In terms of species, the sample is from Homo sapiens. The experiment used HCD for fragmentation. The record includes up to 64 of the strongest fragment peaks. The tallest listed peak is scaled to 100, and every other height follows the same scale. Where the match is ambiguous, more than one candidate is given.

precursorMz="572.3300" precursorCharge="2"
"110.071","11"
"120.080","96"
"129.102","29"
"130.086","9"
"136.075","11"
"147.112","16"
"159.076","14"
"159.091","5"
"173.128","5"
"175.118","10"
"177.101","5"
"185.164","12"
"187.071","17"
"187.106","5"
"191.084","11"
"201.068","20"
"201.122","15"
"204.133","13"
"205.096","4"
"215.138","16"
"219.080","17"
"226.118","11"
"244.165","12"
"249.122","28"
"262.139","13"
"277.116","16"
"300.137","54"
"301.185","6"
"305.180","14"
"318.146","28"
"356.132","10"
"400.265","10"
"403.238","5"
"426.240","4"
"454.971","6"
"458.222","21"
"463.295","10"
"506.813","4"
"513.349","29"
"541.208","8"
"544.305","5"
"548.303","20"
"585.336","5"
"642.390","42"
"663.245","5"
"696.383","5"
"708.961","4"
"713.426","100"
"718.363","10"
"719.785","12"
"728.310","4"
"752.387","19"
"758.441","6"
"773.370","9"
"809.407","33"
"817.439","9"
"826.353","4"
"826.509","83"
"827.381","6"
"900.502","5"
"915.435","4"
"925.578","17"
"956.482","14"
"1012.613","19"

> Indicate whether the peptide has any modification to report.
None to report.

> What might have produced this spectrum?
  MSVLAEIRPK (high, 99%)

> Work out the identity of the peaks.
129.102 -> y1-H2O+; 130.086 -> y1-NH3+; 147.112 -> y1+; 187.106 -> internal SV; 191.084 -> a2+; 201.068 -> b2-H2O+; 219.080 -> b2+; 244.165 -> y2+; 300.137 -> b3-H2O+; 318.146 -> b3+; 400.265 -> y3+; 463.295 -> y8++; 506.813 -> y9++; 513.349 -> y4+; 642.390 -> y5+; 713.426 -> y6+; 826.509 -> y7+; 900.502 -> b8+; 925.578 -> y8+; 1012.613 -> y9+

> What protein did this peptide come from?
Glycogen debranching enzyme (AGL, P35573), residues 940 to 949.